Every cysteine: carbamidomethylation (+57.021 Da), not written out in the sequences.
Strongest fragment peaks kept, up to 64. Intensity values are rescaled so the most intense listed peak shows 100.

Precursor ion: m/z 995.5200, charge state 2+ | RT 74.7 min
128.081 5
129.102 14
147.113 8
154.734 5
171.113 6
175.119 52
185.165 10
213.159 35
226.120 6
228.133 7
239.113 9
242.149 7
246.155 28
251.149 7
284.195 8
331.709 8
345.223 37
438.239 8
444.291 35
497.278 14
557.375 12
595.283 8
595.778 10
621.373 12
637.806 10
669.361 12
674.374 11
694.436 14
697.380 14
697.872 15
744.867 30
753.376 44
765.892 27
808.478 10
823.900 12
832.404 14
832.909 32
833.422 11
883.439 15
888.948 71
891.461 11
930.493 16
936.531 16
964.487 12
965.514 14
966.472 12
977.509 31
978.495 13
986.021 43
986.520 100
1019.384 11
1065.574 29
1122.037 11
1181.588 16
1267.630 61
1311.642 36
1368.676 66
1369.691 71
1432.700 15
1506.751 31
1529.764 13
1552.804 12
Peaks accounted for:
175.119: y1
246.155: y2
345.223: y3
444.291: y4
557.375: y5
694.436: y6
808.478: y7
936.531: y8
1065.574: y9
1267.630: y11
1368.676: y12
753.376: y13^2
832.404: y15^2
888.948: y16^2
213.159: b2
621.373: b6
1181.588: b11
744.867: y13-17^2
823.900: y15-17^2
185.165: a2
986.021: precursor-18^2
986.520: precursor-17^2
171.113: internal LG
239.113: internal TH
251.149: internal HL
832.909: y15^2 isotope
1369.691: y12 isotope
Possible identities:
1) LVLGTHTSDEQNHLVVAR picked at isotope +1, probable, 90%
PTMs: none
Chemical formula: C85H141N27O28
Share of listed intensity explained: 66%
From protein: Histone-binding protein RBBP7 (RBBP7, Q16576)
Protein positions: 65-82
Precursor neutral mass: 1989.025 Da (M+1 peak)
Order taken from the database: L1-V2, G4-T5, S8-D9

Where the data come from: The sample was sourced from Homo sapiens. Recorded for this sample: run type: fraction series; strain: HEK293; material: cells; dose: 250 µg peptide; fraction: 05. The technique used to fragment the peptides was HCD.